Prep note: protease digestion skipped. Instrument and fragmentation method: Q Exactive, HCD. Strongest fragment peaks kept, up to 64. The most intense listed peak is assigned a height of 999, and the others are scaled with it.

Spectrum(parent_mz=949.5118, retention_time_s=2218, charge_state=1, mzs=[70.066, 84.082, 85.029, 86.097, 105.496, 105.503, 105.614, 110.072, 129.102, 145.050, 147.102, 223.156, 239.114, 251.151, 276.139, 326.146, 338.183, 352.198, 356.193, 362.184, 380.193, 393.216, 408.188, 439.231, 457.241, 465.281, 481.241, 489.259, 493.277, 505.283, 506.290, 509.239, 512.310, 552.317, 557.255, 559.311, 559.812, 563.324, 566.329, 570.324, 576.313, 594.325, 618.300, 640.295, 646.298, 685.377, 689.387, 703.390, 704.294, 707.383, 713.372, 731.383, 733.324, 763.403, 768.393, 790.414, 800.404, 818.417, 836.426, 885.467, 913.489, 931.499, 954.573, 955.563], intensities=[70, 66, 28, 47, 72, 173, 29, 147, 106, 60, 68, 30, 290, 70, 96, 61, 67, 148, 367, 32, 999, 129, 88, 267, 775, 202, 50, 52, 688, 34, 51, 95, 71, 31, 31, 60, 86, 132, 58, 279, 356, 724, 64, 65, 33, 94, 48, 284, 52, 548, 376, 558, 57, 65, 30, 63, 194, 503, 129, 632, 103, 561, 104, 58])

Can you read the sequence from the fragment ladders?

Precursor m/z 949.5118, charge 1+, neutral mass 948.505 Da.

y ions: C-terminus first, starting mass water plus a proton (19.018):
y? 356.193: +337.175 = a gap, not read here
y? 457.241: +101.048 = T
y? 570.324: +113.083 = L/I
y? 707.383: +137.059 = H
y? 836.426: +129.043 = E
Step from the final y ion to the whole peptide (MH+): 113.09 = L/I

b ladder, read from the N-terminal end, beginning with a proton (1.007):
b? 380.193: +379.186 = a gap, not read here
b? 493.277: +113.084 = L/I
b? 594.325: +101.048 = T
b? 731.383: +137.058 = H
b? 818.417: +87.034 = S
The whole peptide (MH+ - H2O) lies 113.08 above the last b ion, matching L/I

The sequence assigned to this spectrum is IEHITHSL, and its computed mass is 948.503 Da. Caveat: nothing in these steps tells L from I.

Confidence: 0.95
Next best: LEHITHSL - 0.05
Peak labels for the leading candidate: 86.097: imm. L/I, 110.072: imm. H, 223.156: HI-CO internal, 239.114: TH internal, 251.151: HI internal, 326.146: THS internal, 338.183: y3-H2O, 352.198: a3, 356.193: y3, 380.193: b3, 439.231: y4-H2O, 457.241: y4, 465.281: a4, 481.241: EHIT internal, 489.259: HITH internal, 493.277: b4, 552.317: y5-H2O, 566.329: a5, 570.324: y5, 576.313: b5-H2O, 594.325: b5, 703.390: a6, 707.383: y6, 713.372: b6-H2O, 731.383: b6, 800.404: b7-H2O, 818.417: b7, 836.426: y7, 931.499: precursor-H2O
Further peaks fit a co-eluting peptide: GEAEGLM(+15.99)KV/1 at m/z 949.46, with 393.216: y3, 557.255: b6, 563.324: y5, 704.294: b7, 763.403: y7